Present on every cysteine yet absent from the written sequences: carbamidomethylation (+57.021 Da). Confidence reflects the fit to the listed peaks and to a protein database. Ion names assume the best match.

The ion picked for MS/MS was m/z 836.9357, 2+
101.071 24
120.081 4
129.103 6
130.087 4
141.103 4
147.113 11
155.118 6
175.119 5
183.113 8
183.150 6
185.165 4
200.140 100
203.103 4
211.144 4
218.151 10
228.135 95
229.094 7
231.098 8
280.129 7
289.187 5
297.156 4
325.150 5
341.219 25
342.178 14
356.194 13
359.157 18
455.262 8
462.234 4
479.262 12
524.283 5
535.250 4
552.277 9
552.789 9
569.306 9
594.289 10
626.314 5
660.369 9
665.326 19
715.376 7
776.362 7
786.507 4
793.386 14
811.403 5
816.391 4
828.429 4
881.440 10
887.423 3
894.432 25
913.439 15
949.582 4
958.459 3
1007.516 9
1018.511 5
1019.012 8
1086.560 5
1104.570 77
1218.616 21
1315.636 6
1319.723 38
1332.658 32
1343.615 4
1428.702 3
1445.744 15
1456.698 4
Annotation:
a2: 200.140
b2: 228.135
y10: 1104.570
y12: 1332.658
y8: 894.432
b3: 341.219
Q immonium: 101.071
y11: 1218.616
y6: 665.326
y13: 1445.744
y7: 793.386
int. INN: 342.178
y4: 479.262
y1: 147.113
y5: 594.289
y2: 218.151
y10²⁺: 552.789
y9: 1007.516
b5-NH3: 552.277
b5: 569.306
b4: 455.262
y7-NH3: 776.362
int. NN: 229.094
y1-H2O: 129.103
int. PL-CO: 183.150
y12-NH3: 1315.636
int. PLTQAD: 626.314
y3: 289.187
y10-H2O: 1086.560
y4-NH3: 462.234
y1-NH3: 130.087
p-NH3²⁺: 828.429
int. PL: 211.144
y13-NH3: 1428.702
Sequence: NIINNPLTQADW(kyn)AAK
Certainty: probable
PTMs: oxidation to kynurenine on W12; Molecular formula: C73H117N21O24; Monoisotopic mass: 1671.8580 Da; Explained intensity: 73%; Bonds covered: 13 of 14; Protein: Myosin-9 (MYH9, P14105); Species: Gallus gallus

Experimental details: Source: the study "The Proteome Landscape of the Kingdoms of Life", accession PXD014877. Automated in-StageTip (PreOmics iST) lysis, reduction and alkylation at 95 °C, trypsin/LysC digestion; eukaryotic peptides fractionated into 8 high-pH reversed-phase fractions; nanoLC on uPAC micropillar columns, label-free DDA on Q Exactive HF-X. The sample: organism: Gallus gallus; fraction: high-pH fraction 7. Peptides were produced with trypsin as the protease. Fragmentation was done with HCD.